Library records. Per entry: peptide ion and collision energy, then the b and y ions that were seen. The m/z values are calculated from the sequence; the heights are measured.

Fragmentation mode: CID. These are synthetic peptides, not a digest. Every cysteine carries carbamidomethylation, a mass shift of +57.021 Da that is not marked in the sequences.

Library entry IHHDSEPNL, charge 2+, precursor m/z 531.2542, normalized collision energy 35
246.145 6 y(2)
251.150 5 b(2)
252.122 1 b(4)++
343.198 80 y(3)
360.159 1 b(6)++
388.209 3 b(3)
406.183 1 y(7)++
408.685 10 b(7)++
465.707 86 b(8)++
472.240 3 y(4)
474.712 12 y(8)++
503.236 6 b(4)
559.272 1 y(5)
590.268 6 b(5)
674.299 1 y(6)
719.311 100 b(6)
811.358 6 y(7)
816.363 4 b(7)
930.406 3 b(8)
948.417 1 y(8)

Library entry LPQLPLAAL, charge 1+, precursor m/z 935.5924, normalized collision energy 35
274.176 1 y(3)
339.203 21 b(3)
387.260 1 y(4)
452.287 30 b(4)
484.313 100 y(5)
549.340 14 b(5)
597.397 21 y(6)
662.424 30 b(6)
725.456 6 y(7)
733.461 95 b(7)
804.498 100 b(8)
822.508 18 y(8)

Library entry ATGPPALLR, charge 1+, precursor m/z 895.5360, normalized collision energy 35
288.203 2 y(2)
327.166 7 b(4)
401.287 16 y(3)
424.219 14 b(5)
472.324 5 y(4)
495.256 17 b(6)
569.377 10 y(5)
608.340 44 b(7)
666.430 100 y(6)
721.424 49 b(8)
723.451 65 y(7)
824.499 13 y(8)

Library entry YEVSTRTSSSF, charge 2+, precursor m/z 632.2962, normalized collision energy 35
253.118 15 y(2)
293.113 92 b(2)
340.150 7 y(3)
392.182 24 b(3)
393.193 3 y(7)++
419.209 1 b(7)++
427.182 4 y(4)
436.709 1 y(8)++
462.725 2 b(8)++
479.214 6 b(4)
486.243 13 y(9)++
506.241 3 b(9)++
528.230 27 y(5)
549.757 34 b(10)++
550.765 6 y(10)++
580.261 4 b(5)
684.331 16 y(6)
736.362 27 b(6)
785.379 23 y(7)
837.410 16 b(7)
872.411 83 y(8)
924.442 24 b(8)
971.479 100 y(9)
1011.474 23 b(9)
1098.506 8 b(10)
1100.522 2 y(10)

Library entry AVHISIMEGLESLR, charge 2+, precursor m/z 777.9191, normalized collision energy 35
288.203 1 y(2)
308.172 26 b(3)
375.235 7 y(3)
402.217 1 y(7)++
421.256 18 b(4)
441.231 1 b(8)++
467.737 1 y(8)++
469.742 1 b(9)++
504.278 11 y(4)
508.288 11 b(5)
524.279 1 y(9)++
526.284 1 b(10)++
617.362 6 y(5)
621.372 12 b(6)
624.337 1 y(11)++
634.321 1 b(12)++
674.383 33 y(6)
692.866 92 y(12)++
742.401 5 y(13)++
752.412 14 b(7)
803.426 23 y(7)
881.455 24 b(8)
934.466 54 y(8)
938.476 6 b(9)
1047.550 24 y(9)
1051.560 9 b(10)
1134.582 100 y(10)
1180.603 10 b(11)
1247.666 32 y(11)
1267.635 2 b(12)
1380.719 2 b(13)
1384.725 1 y(12)

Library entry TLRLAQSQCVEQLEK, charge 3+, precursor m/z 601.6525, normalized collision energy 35
186.124 1 b(3)++
215.139 3 b(2)
259.153 1 y(4)++
276.155 12 y(2)
278.184 1 b(5)++
323.674 2 y(5)++
342.214 13 b(6)++
371.240 10 b(3)
373.208 4 y(6)++
385.730 13 b(7)++
389.239 12 y(3)
449.759 44 b(8)++
453.223 22 y(7)++
484.324 10 b(4)
517.253 40 y(8)++
517.298 40 y(4)
529.774 71 b(9)++
555.361 21 b(5)
560.769 33 y(9)++
579.308 51 b(10)++
624.798 13 y(10)++
643.830 13 b(11)++
646.341 79 y(5)
660.317 2 y(11)++
683.420 38 b(6)
707.859 19 b(12)++
716.859 6 y(12)++
745.409 70 y(6)
764.401 36 b(13)++
770.452 15 b(7)
794.909 29 y(13)++
828.922 82 b(14)++
851.451 2 y(14)++
898.510 19 b(8)
905.440 100 y(7)
1033.498 9 y(8)
1058.541 3 b(9)
1120.530 10 y(9)
1157.609 3 b(10)
1248.589 1 y(10)
1286.652 1 b(11)

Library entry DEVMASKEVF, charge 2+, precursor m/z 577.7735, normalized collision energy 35
166.086 14 y(1)
245.077 22 b(2)
265.155 8 y(2)
305.166 2 y(5)++
344.145 13 b(3)
381.179 4 b(7)++
394.197 15 y(3)
406.205 5 y(7)++
445.700 14 b(8)++
455.739 13 y(8)++
475.186 16 b(4)
495.234 91 b(9)++
520.260 70 y(9)++
522.292 23 y(4)
546.223 36 b(5)
609.324 10 y(5)
633.255 9 b(6)
680.361 24 y(6)
761.350 8 b(7)
811.402 33 y(7)
890.392 29 b(8)
910.470 9 y(8)
989.461 100 b(9)
1039.513 1 y(9)